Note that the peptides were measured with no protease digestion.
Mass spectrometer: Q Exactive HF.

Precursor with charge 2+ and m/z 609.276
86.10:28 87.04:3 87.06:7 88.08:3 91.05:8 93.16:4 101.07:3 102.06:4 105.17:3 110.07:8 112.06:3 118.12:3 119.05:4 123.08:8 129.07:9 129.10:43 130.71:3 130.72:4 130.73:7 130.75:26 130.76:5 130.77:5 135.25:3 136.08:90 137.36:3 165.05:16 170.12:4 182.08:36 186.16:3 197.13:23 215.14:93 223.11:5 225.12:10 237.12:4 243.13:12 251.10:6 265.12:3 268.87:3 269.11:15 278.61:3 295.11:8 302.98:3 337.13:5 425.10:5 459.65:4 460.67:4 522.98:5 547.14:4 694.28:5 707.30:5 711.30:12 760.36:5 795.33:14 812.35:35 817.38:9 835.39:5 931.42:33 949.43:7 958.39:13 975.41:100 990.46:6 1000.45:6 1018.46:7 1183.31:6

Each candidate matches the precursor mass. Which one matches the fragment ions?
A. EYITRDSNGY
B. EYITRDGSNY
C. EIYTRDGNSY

Chosen: C (EIYTRDGNSY). Matched ions (b and y): 3 for A, 4 for B and 8 for C.

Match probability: 99%
Peak annotations: 182.08 y1+; 269.11 y2+; 711.30 y6+; 812.35 y7+; 975.41 y8+; 243.13 b2+; 835.39 b7+; 949.43 b8+; 251.10 y2-H2O+; 694.28 y6-NH3+; 795.33 y7-NH3+; 958.39 y8-NH3+; 225.12 b2-H2O+; 760.36 b6-H2O+; 817.38 b7-H2O+; 931.42 b8-H2O+; 1018.46 b9-H2O+; 102.06 a1+; 215.14 a2+; 237.12 YT-CO internal; 265.12 YT internal; 86.10 L/I immonium; 87.06 N immonium; 136.08 Y immonium